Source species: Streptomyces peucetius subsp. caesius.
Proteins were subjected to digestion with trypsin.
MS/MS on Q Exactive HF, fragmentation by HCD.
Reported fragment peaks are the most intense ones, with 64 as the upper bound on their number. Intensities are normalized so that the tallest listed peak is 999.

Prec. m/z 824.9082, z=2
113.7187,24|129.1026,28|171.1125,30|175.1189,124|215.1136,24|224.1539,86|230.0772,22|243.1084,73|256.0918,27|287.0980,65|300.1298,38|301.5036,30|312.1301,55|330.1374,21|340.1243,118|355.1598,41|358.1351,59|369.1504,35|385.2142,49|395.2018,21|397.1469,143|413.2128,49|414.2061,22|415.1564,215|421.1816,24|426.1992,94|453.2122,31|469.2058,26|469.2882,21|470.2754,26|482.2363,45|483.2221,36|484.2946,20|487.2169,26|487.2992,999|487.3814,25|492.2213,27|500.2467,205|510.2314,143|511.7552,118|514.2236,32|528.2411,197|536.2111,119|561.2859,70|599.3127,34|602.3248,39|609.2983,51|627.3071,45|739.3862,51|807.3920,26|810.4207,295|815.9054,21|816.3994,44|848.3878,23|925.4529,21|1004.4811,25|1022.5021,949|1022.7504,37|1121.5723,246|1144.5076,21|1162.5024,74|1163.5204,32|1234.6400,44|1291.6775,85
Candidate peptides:
1) DGGGAGIVPDAHDPSKR: 99%
Modified residues: none
Calculated mass: 1647.7965 Da
Error: +3.2 ppm
Intensity explained: 82%
Backbone bonds with an ion: 12 of 16
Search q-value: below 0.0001
Peaks accounted for:
m/z 171.1125: internal GI
m/z 175.1189: y1
m/z 230.0772: b3
m/z 243.1084: internal GGGA
m/z 287.0980: b4
m/z 340.1243: b5-H2O
m/z 358.1351: b5
m/z 397.1469: b6-H2O
m/z 415.1564: b6
m/z 421.1816: internal PDAH
m/z 469.2882: y4-H2O
m/z 470.2754: y4-NH3
m/z 487.2992: y4
m/z 500.2467: a7
m/z 510.2314: b7-H2O
m/z 511.7552: y9(2+)
m/z 528.2411: b7
m/z 536.2111: internal PDAHD
m/z 561.2859: y10(2+)
m/z 599.3127: a8
m/z 602.3248: y5
m/z 609.2983: b8-H2O
m/z 627.3071: b8
m/z 739.3862: y6
m/z 810.4207: y7
m/z 815.9054: precursor-H2O(2+)
m/z 816.3994: precursor-NH3(2+)
m/z 925.4529: y8
m/z 1004.4811: y9-H2O
m/z 1022.5021: y9
m/z 1121.5723: y10
m/z 1144.5076: b13-H2O
m/z 1162.5024: b13
m/z 1234.6400: y11
m/z 1291.6775: y12